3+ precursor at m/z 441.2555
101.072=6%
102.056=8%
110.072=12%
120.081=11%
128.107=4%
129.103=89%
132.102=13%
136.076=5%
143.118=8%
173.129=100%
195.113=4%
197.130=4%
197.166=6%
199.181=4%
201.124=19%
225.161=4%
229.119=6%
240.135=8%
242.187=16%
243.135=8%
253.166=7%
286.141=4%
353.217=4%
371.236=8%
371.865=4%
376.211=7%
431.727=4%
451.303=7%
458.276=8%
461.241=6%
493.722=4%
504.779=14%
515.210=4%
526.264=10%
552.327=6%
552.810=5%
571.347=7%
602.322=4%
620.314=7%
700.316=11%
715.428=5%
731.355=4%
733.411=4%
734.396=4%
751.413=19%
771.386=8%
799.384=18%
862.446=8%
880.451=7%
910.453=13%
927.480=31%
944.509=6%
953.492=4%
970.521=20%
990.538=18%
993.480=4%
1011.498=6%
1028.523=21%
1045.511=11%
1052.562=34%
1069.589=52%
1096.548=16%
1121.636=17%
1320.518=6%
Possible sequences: {"SLLKEPKHQEL": "confident, 99%"}
Elemental formula: C59H100N16O18
Calculated mass: 1320.7402 Da
Matched intensity: 37%
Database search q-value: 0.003
Protein: Intraflagellar transport protein 80 homolog (IFT80, Q9P2H3)
Location: 6-16
Taxon: Homo sapiens
Measured neutral mass: 1320.745 Da
Order not fixed by the main ion series: S1-L2, P6-K7, H8-E10
Peaks accounted for:
101.072=6% Q immonium
102.056=8% E immonium
110.072=12% H immonium
120.081=11% unknown
128.107=4% unknown
129.103=89% unknown
132.102=13% y1
136.076=5% unknown
143.118=8% unknown
173.129=100% a2
195.113=4% unknown
197.130=4% unknown
197.166=6% unknown
199.181=4% unknown
201.124=19% b2
225.161=4% unknown
229.119=6% unknown
240.135=8% unknown
242.187=16% unknown
243.135=8% y2-H2O
253.166=7% unknown
286.141=4% unknown
353.217=4% unknown
371.236=8% unknown
371.865=4% unknown
376.211=7% y6²⁺
431.727=4% y7-H2O²⁺
451.303=7% unknown
458.276=8% b8-H2O²⁺
461.241=6% unknown
493.722=4% unknown
504.779=14% y8²⁺
515.210=4% unknown
526.264=10% y4
552.327=6% unknown
552.810=5% y9-NH3²⁺
571.347=7% b5
602.322=4% unknown
620.314=7% int(PKHQE)
700.316=11% unknown
715.428=5% unknown
731.355=4% unknown
733.411=4% unknown
734.396=4% unknown
751.413=19% y6
771.386=8% unknown
799.384=18% unknown
862.446=8% y7-H2O
880.451=7% y7
910.453=13% unknown
927.480=31% unknown
944.509=6% unknown
953.492=4% unknown
970.521=20% unknown
990.538=18% y8-H2O
993.480=4% unknown
1011.498=6% unknown
1028.523=21% unknown
1045.511=11% unknown
1052.562=34% unknown
1069.589=52% unknown
1096.548=16% unknown
1121.636=17% y9
1320.518=6% unknown

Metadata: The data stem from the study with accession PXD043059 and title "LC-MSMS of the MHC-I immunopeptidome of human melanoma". The biological material was derived from Homo sapiens. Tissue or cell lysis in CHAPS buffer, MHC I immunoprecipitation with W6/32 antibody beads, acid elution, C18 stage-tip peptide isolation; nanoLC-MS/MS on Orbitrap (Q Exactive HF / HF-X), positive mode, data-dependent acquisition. The spectra come from peptides that were not subjected to protease digestion.